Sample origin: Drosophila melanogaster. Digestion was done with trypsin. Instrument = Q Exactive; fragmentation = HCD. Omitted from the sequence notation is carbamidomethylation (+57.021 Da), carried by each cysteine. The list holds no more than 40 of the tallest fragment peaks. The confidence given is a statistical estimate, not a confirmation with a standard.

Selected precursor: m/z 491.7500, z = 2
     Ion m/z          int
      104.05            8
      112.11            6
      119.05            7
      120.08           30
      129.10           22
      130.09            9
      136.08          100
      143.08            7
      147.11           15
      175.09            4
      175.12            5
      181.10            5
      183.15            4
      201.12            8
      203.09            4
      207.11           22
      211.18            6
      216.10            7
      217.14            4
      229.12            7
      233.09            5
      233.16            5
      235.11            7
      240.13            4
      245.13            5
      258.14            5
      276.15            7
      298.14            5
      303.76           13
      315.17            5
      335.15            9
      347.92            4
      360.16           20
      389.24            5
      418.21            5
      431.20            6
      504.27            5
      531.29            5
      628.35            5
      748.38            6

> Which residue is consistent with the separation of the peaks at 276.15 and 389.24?
With a residue mass of 113.08, leucine or isoleucine (L/I) matches the gap of 113.09.

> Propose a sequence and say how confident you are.
YAMLDIEK (0.99)

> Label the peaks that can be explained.
104.05 Imm-M, 129.10 y1-H2O+, 130.09 y1-NH3+, 136.08 Imm-Y, 147.11 y1+, 175.09 int AM-CO, 201.12 int LD-CO, 203.09 int AM, 207.11 a2+, 217.14 int ML-CO, 229.12 int LD, 235.11 b2+, 245.13 int ML, 258.14 y2-H2O+, 276.15 y2+, 360.16 int MLD, 389.24 y3+, 431.20 int AMLD, 504.27 y4+, 748.38 y6+